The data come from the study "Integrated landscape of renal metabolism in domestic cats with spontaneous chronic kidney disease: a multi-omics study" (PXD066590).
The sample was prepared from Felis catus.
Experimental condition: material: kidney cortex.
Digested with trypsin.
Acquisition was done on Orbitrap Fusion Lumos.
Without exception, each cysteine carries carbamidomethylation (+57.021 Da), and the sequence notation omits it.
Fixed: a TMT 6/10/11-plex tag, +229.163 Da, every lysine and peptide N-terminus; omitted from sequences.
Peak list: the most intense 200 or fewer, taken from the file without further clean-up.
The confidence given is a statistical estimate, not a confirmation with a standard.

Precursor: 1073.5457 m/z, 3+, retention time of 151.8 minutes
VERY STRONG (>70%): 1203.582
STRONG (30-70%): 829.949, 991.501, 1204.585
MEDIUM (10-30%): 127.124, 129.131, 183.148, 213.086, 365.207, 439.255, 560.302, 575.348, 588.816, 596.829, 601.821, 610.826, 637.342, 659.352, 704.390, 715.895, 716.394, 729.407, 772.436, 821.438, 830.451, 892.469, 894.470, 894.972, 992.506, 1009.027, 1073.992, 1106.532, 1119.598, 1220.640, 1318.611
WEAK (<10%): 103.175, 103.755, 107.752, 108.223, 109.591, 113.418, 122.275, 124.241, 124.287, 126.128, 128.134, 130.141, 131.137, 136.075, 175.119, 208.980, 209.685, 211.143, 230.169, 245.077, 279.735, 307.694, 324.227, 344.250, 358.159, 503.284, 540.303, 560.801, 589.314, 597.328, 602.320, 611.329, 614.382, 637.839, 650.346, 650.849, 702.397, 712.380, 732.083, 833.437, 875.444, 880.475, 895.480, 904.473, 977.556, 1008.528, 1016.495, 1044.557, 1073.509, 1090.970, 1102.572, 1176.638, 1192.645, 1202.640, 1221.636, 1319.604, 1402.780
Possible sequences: {"RLDDYLNTPLLDEIDPDSAEELTVSR": "almost certain"}
Mods: only the fixed ones | Molecular formula: C136[13C]4H225N34[15N]O51 | Monoisotopic mass: 3217.6193 Da | Backbone bonds with an ion: 20 of 25 | Species: Felis catus | Order taken from the database: R1-D3, L22-S25
Annotation: 126.128 -> reporter ion; 127.124 -> reporter ion; 128.134 -> reporter ion; 129.131 -> reporter ion; 130.141 -> reporter ion; 131.137 -> reporter ion; 136.075 -> Imm-Y; 175.119 -> y1; 183.148 -> int. PL-CO; 211.143 -> int. PL; 213.086 -> int. DP; 230.169 -> cleaved tag; 245.077 -> int. DE; 307.694 -> b3^2; 324.227 -> int. PLL; 358.159 -> int. LDE; 365.207 -> b4^2; 439.255 -> int. PLLD; 503.284 -> b6^2; 560.302 -> b7^2; 560.801 -> b7^2 13C; 575.348 -> y5; 601.821 -> b8-H2O^2; 602.320 -> b8-H2O^2 13C; 610.826 -> b8^2; 611.329 -> b8^2 13C; 614.382 -> b3; 650.346 -> b9-H2O^2; 650.849 -> b9-H2O^2 13C; 659.352 -> b9^2; 704.390 -> y6; 712.380 -> b4-NH3; 715.895 -> b10^2; 716.394 -> b10^2 13C; 729.407 -> b4; 772.436 -> b11^2; 821.438 -> b12-NH3^2; 829.949 -> b12^2; 830.451 -> b12^2 13C; 833.437 -> y7; 875.444 -> b5-NH3; 892.469 -> b5; 894.470 -> b13^2; 894.972 -> b13^2 13C; 895.480 -> b13^2 13C2; 904.473 -> y8; 991.501 -> y9; 992.506 -> y9 13C; 1008.528 -> b15^2; 1009.027 -> b15^2 13C; 1102.572 -> b7-NH3; 1106.532 -> y10; 1119.598 -> b7; 1192.645 -> a8; 1202.640 -> b8-H2O; 1203.582 -> y11; 1204.585 -> y11 13C; 1220.640 -> b8; 1221.636 -> b8 13C; 1318.611 -> y12; 1319.604 -> y12 13C